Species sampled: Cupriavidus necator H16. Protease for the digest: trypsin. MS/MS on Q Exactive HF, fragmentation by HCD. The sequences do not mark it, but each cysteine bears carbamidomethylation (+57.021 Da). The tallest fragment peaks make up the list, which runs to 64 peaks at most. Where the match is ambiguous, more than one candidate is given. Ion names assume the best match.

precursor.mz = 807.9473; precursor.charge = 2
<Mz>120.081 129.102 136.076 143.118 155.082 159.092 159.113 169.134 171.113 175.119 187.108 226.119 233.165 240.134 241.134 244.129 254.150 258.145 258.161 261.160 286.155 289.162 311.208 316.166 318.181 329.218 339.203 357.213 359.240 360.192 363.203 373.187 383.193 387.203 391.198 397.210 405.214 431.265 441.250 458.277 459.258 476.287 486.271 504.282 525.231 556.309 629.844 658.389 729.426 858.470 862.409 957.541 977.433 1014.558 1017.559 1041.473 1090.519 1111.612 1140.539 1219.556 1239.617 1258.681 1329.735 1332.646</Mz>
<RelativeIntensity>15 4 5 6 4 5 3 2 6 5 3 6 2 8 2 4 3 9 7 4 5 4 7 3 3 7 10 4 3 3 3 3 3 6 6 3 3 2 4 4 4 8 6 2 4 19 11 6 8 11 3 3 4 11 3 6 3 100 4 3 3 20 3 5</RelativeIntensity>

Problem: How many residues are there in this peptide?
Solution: It has 16 residues.

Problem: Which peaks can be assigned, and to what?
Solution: 175.119 (y1 +R), 359.240 (y3 +AL), 658.389 (y6 +GLE), 729.426 (y7 +A), 858.470 (y8 +E), 957.541 (y9 +V), 1014.558 (y10 +G), 1111.612 (y11 +P), 556.309 (y11++), 1258.681 (y12 +F), 629.844 (y12++), 171.113 (b2 +LG), 258.145 (b3 +S), 357.213 (b4 +V), 504.282 (b5 +F), 240.134 (b3-H2O), 339.203 (b4-H2O), 486.271 (b5-H2O), 143.118 (a2), 329.218 (a4), 476.287 (a5), 155.082 (int PG), 159.113 (int SV-CO), 187.108 (int SV), 226.119 (int GSV-H2O), 244.129 (int GSV), 254.150 (int PGV), 383.193 (int PGVE), 391.198 (int GSVF), 120.081 (Imm-F)

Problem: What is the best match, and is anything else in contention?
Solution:
  LGSVFPGVEAGLEALR (prob. 0.99)